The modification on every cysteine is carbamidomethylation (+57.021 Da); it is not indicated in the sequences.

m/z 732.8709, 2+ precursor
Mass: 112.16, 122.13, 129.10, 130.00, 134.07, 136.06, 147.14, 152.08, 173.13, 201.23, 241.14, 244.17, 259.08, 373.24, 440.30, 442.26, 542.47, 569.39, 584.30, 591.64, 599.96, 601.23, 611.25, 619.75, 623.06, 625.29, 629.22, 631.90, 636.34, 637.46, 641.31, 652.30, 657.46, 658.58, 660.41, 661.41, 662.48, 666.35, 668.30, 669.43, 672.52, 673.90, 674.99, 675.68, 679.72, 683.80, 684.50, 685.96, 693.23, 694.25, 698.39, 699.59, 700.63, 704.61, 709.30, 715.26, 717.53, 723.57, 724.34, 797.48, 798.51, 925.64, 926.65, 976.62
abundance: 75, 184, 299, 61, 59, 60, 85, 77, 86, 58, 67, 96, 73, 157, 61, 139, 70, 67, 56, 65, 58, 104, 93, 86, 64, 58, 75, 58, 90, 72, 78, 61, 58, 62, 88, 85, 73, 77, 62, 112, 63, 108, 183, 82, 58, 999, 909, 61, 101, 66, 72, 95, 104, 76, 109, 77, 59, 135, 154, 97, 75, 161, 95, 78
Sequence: SGLDDINPT(+79.97)VLLK (prob. 0.98)
Mods: phosphorylation on T9
Chemical formula: C61H106N15O24P
Calculated mass: 1463.7273 Da
Precursor mass error: -0.0 ppm
Order taken from the database: S1-I6, P8-L12
Ion assignments: p-H3PO4++ = 683.80, y1-H2O = 129.10, y3 or b4 = 373.24, b6 = 601.23, y5-NH3 = 636.34, y1 = 147.14, b7 = 715.26, b7-NH3 = 698.39, y8-H3PO4++ = 440.30

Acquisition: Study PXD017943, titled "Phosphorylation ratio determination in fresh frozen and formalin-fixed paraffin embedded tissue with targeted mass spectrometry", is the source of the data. Sample origin: Homo sapiens. Sample conditions: material: formalin-fixed paraffin-embedded brain tissue; clinical group: normal brain. Instrument = Orbitrap Fusion Lumos. Fragments were measured at unit resolution, so match them within 0.5 m/z.